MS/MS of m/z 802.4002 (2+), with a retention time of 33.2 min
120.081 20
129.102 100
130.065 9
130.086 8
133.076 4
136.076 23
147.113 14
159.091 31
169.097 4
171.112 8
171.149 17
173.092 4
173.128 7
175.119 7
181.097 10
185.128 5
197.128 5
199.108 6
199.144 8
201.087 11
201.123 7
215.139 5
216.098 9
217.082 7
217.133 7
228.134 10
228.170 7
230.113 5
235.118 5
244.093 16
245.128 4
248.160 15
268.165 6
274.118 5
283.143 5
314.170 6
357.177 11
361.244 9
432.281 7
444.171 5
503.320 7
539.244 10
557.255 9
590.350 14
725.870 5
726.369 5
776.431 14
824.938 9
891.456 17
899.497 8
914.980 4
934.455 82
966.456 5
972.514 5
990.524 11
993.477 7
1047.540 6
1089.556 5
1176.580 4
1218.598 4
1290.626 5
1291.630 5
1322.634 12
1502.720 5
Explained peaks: {"175.119": "y(1)", "539.244": "y(4)", "934.455": "y(8)", "1047.540": "y(9)", "1176.580": "y(10)", "1290.626": "y(11)", "201.087": "b(2)", "314.170": "b(3)", "557.255": "b(5)", "173.092": "a(2)", "268.165": "IPG internal", "357.177": "INE internal", "120.081": "F immonium", "1291.630": "y(11)+i"}
Rank 1: EAINEIPGLQC[+57.0215]FGR - confident, 99%
Modified residues: carbamidomethylation on C11
Molecular formula: C69H110N20O22S
Matched intensity: 26%
Species: Coprothermobacter proteolyticus
Observed mass: 1602.786 Da
Residues the ladder does not order: E1-A2, P7-Q10, C11-G13

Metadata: Sample details: organism: SEM1b microbial consortium (Ruminiclostridium thermocellum, Coprothermobacter proteolyticus, Methanothermobacter thermautotrophicus and others); material: cells from culture; medium: spruce cellulose medium; time: 18 h. Digestion protease: trypsin. MS instrument: Q Exactive | fragmentation: HCD.